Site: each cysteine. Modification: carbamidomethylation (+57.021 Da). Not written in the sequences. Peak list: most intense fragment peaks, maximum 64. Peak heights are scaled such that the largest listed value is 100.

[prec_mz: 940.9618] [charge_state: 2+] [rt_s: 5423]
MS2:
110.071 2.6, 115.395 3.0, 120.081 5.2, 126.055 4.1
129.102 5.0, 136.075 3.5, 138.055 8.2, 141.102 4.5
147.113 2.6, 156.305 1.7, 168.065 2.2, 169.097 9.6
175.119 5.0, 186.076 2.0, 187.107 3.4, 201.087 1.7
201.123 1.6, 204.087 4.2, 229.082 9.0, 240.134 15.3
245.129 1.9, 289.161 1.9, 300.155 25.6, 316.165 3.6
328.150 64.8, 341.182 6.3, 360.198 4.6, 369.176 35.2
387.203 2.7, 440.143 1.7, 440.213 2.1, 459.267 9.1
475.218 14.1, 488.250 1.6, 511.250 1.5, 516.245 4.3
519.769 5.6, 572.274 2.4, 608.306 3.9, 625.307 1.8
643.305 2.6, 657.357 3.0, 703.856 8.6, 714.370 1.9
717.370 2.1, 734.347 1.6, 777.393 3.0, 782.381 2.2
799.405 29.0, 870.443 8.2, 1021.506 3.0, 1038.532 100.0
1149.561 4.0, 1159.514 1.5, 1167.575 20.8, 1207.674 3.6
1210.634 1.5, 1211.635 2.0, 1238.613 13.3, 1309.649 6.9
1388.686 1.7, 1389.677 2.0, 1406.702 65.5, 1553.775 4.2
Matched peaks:
120.081  Imm-F
141.102  int PA-CO
169.097  int PA
175.119  y1
201.087  a2
229.082  b2
240.134  int PAA
245.129  int FP
289.161  y2
300.155  a3
316.165  int FPA
328.150  b3
360.198  y3
369.176  int PAAE
387.203  int FPAA
440.213  int PQDV
459.267  y4
475.218  b4
511.250  int PQDVA
519.769  y10^2
572.274  b5
643.305  b6
703.856  y14^2
777.393  y15^2
782.381  y7-NH3
799.405  y7
870.443  y8
1021.506  y10-NH3
1038.532  y10
1149.561  y11-H2O
1167.575  y11
1238.613  y12
1309.649  y13
1388.686  y14-H2O
1389.677  y14-NH3
1406.702  y14
1553.775  y15
First choice: (+42.01)-ADVFPAAEPAAPQDVANR
Probability: 99%
PTMs: acetylation on the N-terminus
Formula: C82H125N23O28
Calculated mass: 1879.9064 Da
Error: +1.4 ppm
Source protein: Protein kinase C alpha type (PRKCA, P04409)
Measured neutral mass: 1879.909 Da

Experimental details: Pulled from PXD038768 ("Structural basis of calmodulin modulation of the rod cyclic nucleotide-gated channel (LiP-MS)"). Origin (species): Bos taurus. Sample details: material: rod outer segment membranes. The peptides result from digestion with trypsin. Fragmentation was carried out by HCD, with Orbitrap Exploris 480 as the instrument.